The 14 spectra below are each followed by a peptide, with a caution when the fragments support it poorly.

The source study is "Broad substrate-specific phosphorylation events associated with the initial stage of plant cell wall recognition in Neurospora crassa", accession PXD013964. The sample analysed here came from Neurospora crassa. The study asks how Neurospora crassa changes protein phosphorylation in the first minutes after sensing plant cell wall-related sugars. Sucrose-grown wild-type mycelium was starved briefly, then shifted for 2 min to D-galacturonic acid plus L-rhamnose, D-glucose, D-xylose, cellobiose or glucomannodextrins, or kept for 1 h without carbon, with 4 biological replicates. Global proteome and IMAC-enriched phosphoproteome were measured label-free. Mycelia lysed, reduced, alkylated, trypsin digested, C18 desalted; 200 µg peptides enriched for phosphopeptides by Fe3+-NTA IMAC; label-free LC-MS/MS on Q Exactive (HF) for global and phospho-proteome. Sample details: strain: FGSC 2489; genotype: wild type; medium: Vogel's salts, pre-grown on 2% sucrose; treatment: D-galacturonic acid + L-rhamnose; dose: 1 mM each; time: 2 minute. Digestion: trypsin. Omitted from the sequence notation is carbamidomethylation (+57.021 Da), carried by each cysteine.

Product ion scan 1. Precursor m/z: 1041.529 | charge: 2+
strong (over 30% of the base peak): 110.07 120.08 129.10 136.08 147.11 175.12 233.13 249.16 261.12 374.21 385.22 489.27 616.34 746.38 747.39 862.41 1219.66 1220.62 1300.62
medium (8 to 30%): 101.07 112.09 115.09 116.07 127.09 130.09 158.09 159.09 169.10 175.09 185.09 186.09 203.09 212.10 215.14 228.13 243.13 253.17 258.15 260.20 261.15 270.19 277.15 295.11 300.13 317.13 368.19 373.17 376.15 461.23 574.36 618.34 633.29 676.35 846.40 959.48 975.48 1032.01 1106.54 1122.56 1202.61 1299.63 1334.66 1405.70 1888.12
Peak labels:
y_1	175.12
y_4	489.27
y_7	846.40
y_8	959.48
y_10	1219.66
y_11	1334.66
b_2	270.19
b_3	385.22
b_6	747.39
b_7	862.41
b_8	975.48
b_9	1122.56
y_1-NH3	158.09
y_10-NH3	1202.61
b_2-NH3	253.17
b_3-NH3	368.19
precursor-H2O(2+)	1032.01
int. IN	228.13
immonium Q	101.07
immonium R-NH3	112.09
immonium F	120.08
immonium Y	136.08
Putative peptide: LRDAYQDLFINNEVQSR isolated at M+1
Estimated confidence: secure, 99%
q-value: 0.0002
Taxon: Neurospora crassa

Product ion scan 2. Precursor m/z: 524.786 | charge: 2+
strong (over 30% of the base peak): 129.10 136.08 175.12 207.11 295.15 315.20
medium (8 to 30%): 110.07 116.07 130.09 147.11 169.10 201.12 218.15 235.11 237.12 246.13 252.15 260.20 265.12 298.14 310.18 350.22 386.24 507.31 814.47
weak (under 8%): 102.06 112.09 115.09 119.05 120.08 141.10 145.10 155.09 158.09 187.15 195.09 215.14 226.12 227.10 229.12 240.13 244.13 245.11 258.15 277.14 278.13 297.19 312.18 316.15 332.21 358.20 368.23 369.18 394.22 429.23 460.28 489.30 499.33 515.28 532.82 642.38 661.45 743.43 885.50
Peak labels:
y_1	147.11
y_2	218.15
y_3	315.20
y_4	386.24
y_5	499.33
y_6	642.38
y_7	743.43
y_8	814.47
y_9	885.50
b_2	235.11
y_1-H2O	129.10
y_1-NH3	130.09
y_2-NH3	201.12
y_3-H2O	297.19
a_2	207.11
int. AP-CO	141.10
int. AP	169.10
int. AAT-H2O	226.12
int. TE(+14.02)-H2O	227.10
int. APA	240.13
int. AAT	244.13
int. TE(+14.02)	245.11
int. ATE(+14.02)-H2O	298.14
int. ATE(+14.02)	316.15
int. TE(+14.02)I	358.20
int. ATE(+14.02)I	429.23
immonium Y	136.08
Putative peptide: YAATE(+14.02)IAPAK
Estimated confidence: probable, 90%
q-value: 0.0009
Taxon: Neurospora crassa

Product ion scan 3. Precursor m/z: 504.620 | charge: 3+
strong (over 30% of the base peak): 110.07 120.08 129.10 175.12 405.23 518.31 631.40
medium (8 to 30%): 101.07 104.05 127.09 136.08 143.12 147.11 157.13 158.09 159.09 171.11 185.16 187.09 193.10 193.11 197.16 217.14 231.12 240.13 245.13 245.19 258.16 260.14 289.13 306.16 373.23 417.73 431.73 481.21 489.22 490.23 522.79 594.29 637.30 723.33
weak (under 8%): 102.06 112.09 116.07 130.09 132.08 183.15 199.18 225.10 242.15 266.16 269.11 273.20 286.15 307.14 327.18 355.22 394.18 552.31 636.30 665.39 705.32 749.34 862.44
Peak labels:
y_1	175.12
y_2	306.16
y_3	405.23
y_4	518.31
y_5	631.40
y_1-NH3	158.09
y_2-NH3	289.13
b_2-H2O	240.13
b_7-H2O	862.44
b_7-H2O(2+)	431.73
a_1	102.06
immonium M	104.05
immonium H	110.07
immonium R-NH3	112.09
Putative peptide: EKHKDELLIVMR isolated at M+1
Estimated confidence: probable, 90%
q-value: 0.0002
Taxon: Neurospora crassa

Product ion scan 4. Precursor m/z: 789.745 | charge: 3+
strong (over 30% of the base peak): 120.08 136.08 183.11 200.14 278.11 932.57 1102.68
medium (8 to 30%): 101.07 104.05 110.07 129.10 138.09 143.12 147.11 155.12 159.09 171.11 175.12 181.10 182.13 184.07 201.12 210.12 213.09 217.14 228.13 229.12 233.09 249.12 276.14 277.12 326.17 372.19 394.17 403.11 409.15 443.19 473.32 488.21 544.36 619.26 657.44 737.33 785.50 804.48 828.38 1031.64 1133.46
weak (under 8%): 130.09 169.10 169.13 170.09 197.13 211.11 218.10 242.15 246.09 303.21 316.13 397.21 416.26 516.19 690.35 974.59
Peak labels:
y_1	147.11
y_2	303.21
y_4	473.32
y_5	544.36
y_6	657.44
y_7	785.50
y_8	932.57
y_9	1031.64
y_10	1102.68
b_2	228.13
y_1-H2O	129.10
y_1-NH3	130.09
b_2-H2O	210.12
b_2-NH3	211.11
b_4-NH3	488.21
b_5-NH3	619.26
b_10-H2O	1133.46
a_1	101.07
a_2	200.14
int. GI-CO	143.12
int. GI	171.11
int. LD-CO	201.12
int. NM-CO	218.10
int. LD	229.12
int. QL	242.15
int. NM	246.09
int. FQ	276.14
int. YN	278.11
int. DDDG	403.11
int. YNM	409.15
immonium M	104.05
immonium F	120.08
immonium Y	136.08
Putative peptide: QVYNMLDDDGIAVFQLAGLRK isolated at M+1
Estimated confidence: secure, 98%
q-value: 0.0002
Taxon: Neurospora crassa

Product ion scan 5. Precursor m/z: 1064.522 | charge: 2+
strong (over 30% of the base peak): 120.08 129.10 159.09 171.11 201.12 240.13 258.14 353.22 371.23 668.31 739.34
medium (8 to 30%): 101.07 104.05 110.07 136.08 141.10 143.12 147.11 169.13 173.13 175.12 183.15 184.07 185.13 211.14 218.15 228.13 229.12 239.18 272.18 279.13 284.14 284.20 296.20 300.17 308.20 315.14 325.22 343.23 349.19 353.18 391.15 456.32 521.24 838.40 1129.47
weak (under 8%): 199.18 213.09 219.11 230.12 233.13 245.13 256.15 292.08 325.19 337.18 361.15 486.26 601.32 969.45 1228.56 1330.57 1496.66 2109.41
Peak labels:
y_1	147.11
y_2	218.15
y_3	349.19
y_5	521.24
y_6	668.31
y_7	739.34
y_8	838.40
y_9	969.45
y_10	1129.47
y_11	1228.56
b_2	171.11
b_3	284.20
b_4	371.23
y_1-H2O	129.10
y_2-NH3	201.12
b_4-H2O	353.22
a_2	143.12
a_4	343.23
int. AF	219.11
int. QT	230.12
int. GLS-H2O	240.13
int. GLS	258.14
int. IW-CO	272.18
int. CM	292.08
int. IW	300.17
int. WQ	315.14
int. TVC	361.15
immonium Q	101.07
immonium M	104.05
immonium F	120.08
immonium W	159.09
Putative peptide: IGLSIWQTVCMVAFGDMAK isolated at M+1
Estimated confidence: favoured, 80%
Lower-ranked matches: IGLSIWQ(+0.98)TVCMVAFGDMAK (outside chance, 15%)
Taxon: Neurospora crassa

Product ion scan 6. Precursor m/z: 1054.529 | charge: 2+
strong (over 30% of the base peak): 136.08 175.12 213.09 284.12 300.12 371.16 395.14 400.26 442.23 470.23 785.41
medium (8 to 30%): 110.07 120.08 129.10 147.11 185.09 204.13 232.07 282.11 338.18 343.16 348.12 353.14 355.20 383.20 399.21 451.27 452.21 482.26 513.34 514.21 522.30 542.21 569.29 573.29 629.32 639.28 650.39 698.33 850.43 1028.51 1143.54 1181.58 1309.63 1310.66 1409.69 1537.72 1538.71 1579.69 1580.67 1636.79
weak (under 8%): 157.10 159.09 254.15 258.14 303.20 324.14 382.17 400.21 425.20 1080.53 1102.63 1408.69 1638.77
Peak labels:
y_1	175.12
y_2	338.18
y_3	451.27
y_4	522.30
y_7	850.43
y_9	1080.53
y_10	1181.58
y_11	1309.63
y_12	1408.69
y_13	1537.72
y_14	1636.79
b_2	185.09
b_3	300.12
b_4	371.16
b_5	470.23
b_6	569.29
b_7	698.33
b_3-H2O	282.11
b_4-H2O	353.14
b_5-H2O	452.21
b_16-NH3	1638.77
a_2	157.10
a_4	343.16
a_5	442.23
int. PD	213.09
int. PDA	284.12
int. PDAVV	482.26
immonium Y	136.08
y_12 M+1	1409.69
Putative peptide: SPDAVVEVQTTEEQAAIYR isolated at M+2
Estimated confidence: secure, 99%
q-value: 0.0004
Taxon: Neurospora crassa

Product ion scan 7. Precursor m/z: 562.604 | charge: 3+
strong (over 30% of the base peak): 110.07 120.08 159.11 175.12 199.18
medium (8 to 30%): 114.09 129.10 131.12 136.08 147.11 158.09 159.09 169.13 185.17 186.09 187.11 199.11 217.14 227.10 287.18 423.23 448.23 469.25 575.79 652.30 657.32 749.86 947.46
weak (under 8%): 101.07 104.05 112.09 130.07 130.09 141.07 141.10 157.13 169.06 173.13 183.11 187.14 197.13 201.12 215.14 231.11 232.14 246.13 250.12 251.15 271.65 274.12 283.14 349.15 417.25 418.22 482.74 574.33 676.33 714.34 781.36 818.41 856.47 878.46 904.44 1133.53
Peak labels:
y_1	175.12
y_3	417.25
y_4(2+)	287.18
y_6(2+)	418.22
y_7(2+)	482.74
y_8(2+)	575.79
y_9(2+)	657.32
y_10(2+)	714.34
y_11(2+)	749.86
b_2	187.11
y_1-NH3	158.09
y_6-NH3	818.41
y_7-NH3	947.46
y_8-NH3	1133.53
a_2	159.11
int. AN	186.09
int. ANY	349.15
immonium R-NH3	112.09
immonium F	120.08
immonium Y	136.08
immonium W	159.09
Putative peptide: SVANYWEFDRLER isolated at M+1
Estimated confidence: secure, 99%
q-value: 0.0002
Taxon: Neurospora crassa

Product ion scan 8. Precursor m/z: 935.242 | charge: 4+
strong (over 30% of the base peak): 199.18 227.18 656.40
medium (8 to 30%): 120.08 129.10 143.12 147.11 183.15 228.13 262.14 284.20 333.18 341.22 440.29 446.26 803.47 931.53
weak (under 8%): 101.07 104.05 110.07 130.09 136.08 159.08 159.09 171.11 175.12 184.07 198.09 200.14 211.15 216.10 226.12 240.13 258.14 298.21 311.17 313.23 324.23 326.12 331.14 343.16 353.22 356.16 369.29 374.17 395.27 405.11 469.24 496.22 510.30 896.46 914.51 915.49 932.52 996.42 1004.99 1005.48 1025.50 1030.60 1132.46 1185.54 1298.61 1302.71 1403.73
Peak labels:
y_1	147.11
y_2	262.14
y_3	333.18
y_4	446.26
y_6	656.40
y_7	803.47
y_8	931.53
y_9	1030.60
y_12	1302.71
b_2	227.18
b_3	284.20
y_1-H2O	129.10
y_1-NH3	130.09
y_8-NH3	914.51
a_2	199.18
int. IG-CO	143.12
int. SA	159.08
int. IG	171.11
int. PI-CO	183.15
int. NT-H2O	198.09
int. IN-CO	200.14
int. PI	211.15
int. NT	216.10
int. IN	228.13
int. GLS-H2O	240.13
int. GLS	258.14
int. IIA	298.21
int. PII	324.23
int. IND	343.16
int. SANT	374.17
int. PIIA	395.27
immonium Q	101.07
immonium H	110.07
immonium F	120.08
immonium W	159.09
Putative peptide: LIGLSANTLGSHEGWINDIKDVTGSQVQFPIIADK isolated at M+1
Estimated confidence: favoured, 70%
Lower-ranked matches: LIGLSAN(+0.98)TLGSHEGWINDIKDVTGSQVQFPIIADK (outside chance, 10%); LIGLSANTLGSHEGWIN(+0.98)DIKDVTGSQVQFPIIADK (outside chance, 10%)
Taxon: Neurospora crassa

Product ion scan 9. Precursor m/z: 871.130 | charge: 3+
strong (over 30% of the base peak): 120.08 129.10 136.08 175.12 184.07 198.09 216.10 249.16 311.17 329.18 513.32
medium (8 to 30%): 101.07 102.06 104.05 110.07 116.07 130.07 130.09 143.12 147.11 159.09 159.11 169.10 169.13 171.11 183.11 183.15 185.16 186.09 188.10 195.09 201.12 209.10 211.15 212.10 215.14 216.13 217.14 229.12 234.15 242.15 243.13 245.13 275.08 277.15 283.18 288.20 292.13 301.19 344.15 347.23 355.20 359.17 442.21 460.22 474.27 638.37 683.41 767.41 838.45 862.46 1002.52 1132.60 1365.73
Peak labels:
y_1	147.11
y_2	234.15
y_3	347.23
y_13	1365.73
y_16(2+)	862.46
b_2	216.10
b_3	329.18
b_4	460.22
y_1-H2O	129.10
y_1-NH3	130.09
y_2-H2O	216.13
y_4-NH3(2+)	201.12
y_22-H2O(2+)	1132.60
b_2-H2O	198.09
b_3-H2O	311.17
b_4-H2O	442.21
a_2	188.10
a_3	301.19
int. IDD	344.15
int. PNF	359.17
immonium M	104.05
immonium H	110.07
immonium F	120.08
Putative peptide: NTIMLVGSAPNFPHGIIDDISALSK isolated at M+1
Estimated confidence: probable, 90%
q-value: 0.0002
Taxon: Neurospora crassa

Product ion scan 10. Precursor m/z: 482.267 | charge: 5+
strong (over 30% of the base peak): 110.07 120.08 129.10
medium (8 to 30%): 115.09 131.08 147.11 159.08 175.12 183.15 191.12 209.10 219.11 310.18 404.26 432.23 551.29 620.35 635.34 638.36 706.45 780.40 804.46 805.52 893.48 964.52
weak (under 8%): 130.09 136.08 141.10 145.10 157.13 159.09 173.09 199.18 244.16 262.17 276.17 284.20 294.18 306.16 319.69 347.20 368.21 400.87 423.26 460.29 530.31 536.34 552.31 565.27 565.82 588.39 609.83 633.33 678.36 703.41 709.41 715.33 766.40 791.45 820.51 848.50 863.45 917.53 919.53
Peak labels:
y_1	175.12
y_2	276.17
y_3	404.26
y_5	633.33
y_6	780.40
y_7	893.48
y_8	964.52
y_9(2+)	551.29
y_11(2+)	635.34
b_2	219.11
a_2	191.12
int. AH	209.10
int. PAH	306.16
int. PSRPLS	638.36
immonium H	110.07
immonium F	120.08
Putative peptide: FAAPSRPLSPLPAHALFNDKTR isolated at M+1
Estimated confidence: probable, 90%
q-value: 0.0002
Taxon: Neurospora crassa

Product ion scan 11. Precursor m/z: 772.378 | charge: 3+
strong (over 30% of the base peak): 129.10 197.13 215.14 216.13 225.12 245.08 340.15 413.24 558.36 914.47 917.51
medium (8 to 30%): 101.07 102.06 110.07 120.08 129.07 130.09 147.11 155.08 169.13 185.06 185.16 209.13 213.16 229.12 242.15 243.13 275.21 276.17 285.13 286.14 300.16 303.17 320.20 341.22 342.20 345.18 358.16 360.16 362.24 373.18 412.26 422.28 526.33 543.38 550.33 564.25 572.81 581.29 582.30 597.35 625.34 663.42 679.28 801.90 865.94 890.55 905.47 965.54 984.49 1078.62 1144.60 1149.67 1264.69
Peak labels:
y_1	147.11
y_2	275.21
y_3	422.28
y_5	550.33
y_6	663.42
y_9	890.55
y_11	1078.62
y_12	1149.67
y_13	1264.69
y_19(2+)	865.94
y_20(2+)	914.47
b_2	243.13
b_3	358.16
y_1-H2O	129.10
y_1-NH3	130.09
y_20-H2O(2+)	905.47
b_2-H2O	225.12
b_3-H2O	340.15
a_1	102.06
a_2	215.14
int. LGA	242.15
int. GGLL	341.22
immonium H	110.07
immonium F	120.08
Putative peptide: EIDEPGAGSGHDASTGGLLGAFKK isolated at M+1
Estimated confidence: secure, 99%
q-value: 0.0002
Taxon: Neurospora crassa

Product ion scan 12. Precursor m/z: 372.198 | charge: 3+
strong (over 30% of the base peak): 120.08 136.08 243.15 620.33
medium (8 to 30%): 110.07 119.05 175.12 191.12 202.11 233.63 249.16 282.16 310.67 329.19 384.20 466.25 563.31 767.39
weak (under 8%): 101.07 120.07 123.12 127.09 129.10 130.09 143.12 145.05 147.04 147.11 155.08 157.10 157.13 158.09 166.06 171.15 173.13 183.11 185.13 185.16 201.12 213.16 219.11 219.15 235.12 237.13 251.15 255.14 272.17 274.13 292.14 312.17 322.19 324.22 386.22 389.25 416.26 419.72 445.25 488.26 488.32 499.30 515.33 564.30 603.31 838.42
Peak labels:
y_1	175.12
y_2	272.17
y_3	329.19
y_4	466.25
y_4(2+)	233.63
y_5	563.31
y_5(2+)	282.16
y_6	620.33
y_6(2+)	310.67
y_7	767.39
y_7(2+)	384.20
y_8	838.42
y_8(2+)	419.72
y_1-NH3	158.09
y_2-NH3	255.14
y_3-NH3	312.17
y_6-NH3	603.31
a_2	249.16
int. GP-CO	127.09
int. GP	155.08
int. IA-CO	157.13
int. IA	185.13
int. AF-CO	191.12
int. AF	219.11
int. PH	235.12
int. GPH	292.14
immonium H	110.07
immonium F	120.08
immonium Y	136.08
Putative peptide: YIAFGPHGPR
Estimated confidence: secure, 99%
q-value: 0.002
Taxon: Neurospora crassa

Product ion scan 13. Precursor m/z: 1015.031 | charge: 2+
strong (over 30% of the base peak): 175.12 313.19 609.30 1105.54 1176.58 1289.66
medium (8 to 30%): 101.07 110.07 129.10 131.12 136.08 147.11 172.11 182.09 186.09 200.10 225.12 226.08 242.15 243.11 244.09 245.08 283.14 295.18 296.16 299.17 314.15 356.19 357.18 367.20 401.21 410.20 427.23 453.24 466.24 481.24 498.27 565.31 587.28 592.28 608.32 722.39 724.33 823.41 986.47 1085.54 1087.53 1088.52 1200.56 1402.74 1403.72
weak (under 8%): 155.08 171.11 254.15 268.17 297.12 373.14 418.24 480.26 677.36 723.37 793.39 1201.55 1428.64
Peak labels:
y_1	175.12
y_4	418.24
y_5	565.31
y_7	793.39
y_10	1105.54
y_11	1176.58
y_12	1289.66
y_13	1402.74
b_2	200.10
b_3	313.19
b_5	498.27
y_4-NH3	401.21
y_10-H2O	1087.53
y_10-NH3	1088.52
b_2-H2O	182.09
b_3-H2O	295.18
b_3-NH3	296.16
b_4-NH3	367.20
b_5-H2O	480.26
b_5-NH3	481.24
b_6-H2O	608.32
b_6-NH3	609.30
b_7-NH3	722.39
a_1	101.07
a_2	172.11
int. AN	186.09
int. QL	242.15
int. NQ	243.11
int. LAN	299.17
int. ANQ	314.15
int. NQL	356.19
int. LANQ	427.23
Putative peptide: QALANQLLAPTNNNFSGVR isolated at M+1
Estimated confidence: probable, 95%
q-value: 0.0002
Taxon: Neurospora crassa

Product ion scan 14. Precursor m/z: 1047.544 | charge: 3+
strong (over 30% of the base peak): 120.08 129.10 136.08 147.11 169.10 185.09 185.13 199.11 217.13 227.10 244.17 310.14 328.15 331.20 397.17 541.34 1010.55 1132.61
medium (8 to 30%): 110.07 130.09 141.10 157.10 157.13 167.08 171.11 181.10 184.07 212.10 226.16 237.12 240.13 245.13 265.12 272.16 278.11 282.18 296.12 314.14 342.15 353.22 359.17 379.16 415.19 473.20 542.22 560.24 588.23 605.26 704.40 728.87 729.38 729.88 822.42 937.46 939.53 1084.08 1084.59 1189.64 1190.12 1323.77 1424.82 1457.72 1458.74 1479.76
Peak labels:
y_1	147.11
y_2	244.17
y_3	331.20
y_5	541.34
y_6	704.40
y_12	1323.77
y_13	1424.82
y_18(2+)	1010.55
y_19(2+)	1084.08
y_20(2+)	1132.61
y_21(2+)	1189.64
b_2	185.13
b_3	272.16
y_1-H2O	129.10
y_1-NH3	130.09
y_2-H2O	226.16
y_3-H2O(2+)	157.10
a_2	157.13
int. SPE-H2O	296.12
int. PET-H2O	310.14
int. SPE	314.14
int. PET	328.15
int. NPF	359.17
int. TYN	379.16
int. SPET	415.19
int. PETYN	605.26
immonium F	120.08
immonium Y	136.08
y_19(2+) M+1	1084.59
Putative peptide: LASPETYNPFPTFSYTGPLRPVYPLSPK isolated at M+1
Estimated confidence: favoured, 80%
Lower-ranked matches: LASPETYN(+0.98)PFPTFSYTGPLRPVYPLSPK (outside chance, 10%)
Taxon: Neurospora crassa